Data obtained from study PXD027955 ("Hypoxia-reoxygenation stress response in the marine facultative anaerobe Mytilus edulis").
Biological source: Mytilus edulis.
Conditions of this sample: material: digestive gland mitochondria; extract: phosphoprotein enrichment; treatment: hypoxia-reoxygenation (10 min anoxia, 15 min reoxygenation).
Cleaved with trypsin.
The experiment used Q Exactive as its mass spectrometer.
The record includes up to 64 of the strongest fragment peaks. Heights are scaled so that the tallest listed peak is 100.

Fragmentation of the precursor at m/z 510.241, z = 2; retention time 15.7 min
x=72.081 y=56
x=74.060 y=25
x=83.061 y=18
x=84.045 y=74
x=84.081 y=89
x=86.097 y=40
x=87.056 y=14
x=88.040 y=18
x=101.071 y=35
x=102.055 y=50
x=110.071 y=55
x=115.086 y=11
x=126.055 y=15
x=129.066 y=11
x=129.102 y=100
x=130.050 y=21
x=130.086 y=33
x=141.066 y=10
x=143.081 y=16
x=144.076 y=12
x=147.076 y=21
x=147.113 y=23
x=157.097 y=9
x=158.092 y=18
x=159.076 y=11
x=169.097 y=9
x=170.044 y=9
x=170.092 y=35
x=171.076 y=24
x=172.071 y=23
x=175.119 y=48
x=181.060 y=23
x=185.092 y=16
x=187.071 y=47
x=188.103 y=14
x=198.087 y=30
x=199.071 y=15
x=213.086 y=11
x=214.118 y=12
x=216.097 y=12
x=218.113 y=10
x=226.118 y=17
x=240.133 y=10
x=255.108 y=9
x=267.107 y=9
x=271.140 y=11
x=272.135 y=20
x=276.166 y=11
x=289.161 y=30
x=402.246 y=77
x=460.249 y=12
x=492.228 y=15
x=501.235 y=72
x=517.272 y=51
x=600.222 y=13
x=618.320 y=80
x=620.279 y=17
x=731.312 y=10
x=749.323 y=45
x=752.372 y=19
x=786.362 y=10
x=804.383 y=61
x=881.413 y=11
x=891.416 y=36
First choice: QSGETDINR (0.99)
Chemical formula: C39H66N14O18
Bond coverage: 7 of 8
Measured neutral mass: 1018.467 Da
Order taken from the database: G3-E4
Assignments:
175.119 → y1 +R
289.161 → y2 +N
402.246 → y3 +I
517.272 → y4 +D
618.320 → y5 +T
804.383 → y7 +GE
891.416 → y8 +S
216.097 → b2 +QS
731.312 → b7
158.092 → y1-NH3
272.135 → y2-NH3
198.087 → b2-H2O
199.071 → b2-NH3
255.108 → b3-H2O
600.222 → b6-H2O
101.071 → a1
188.103 → a2
501.235 → parent-H2O(2+)
74.060 → imm T
84.045 → imm E-H2O
86.097 → imm L/I
87.056 → imm N
88.040 → imm D
102.055 → imm E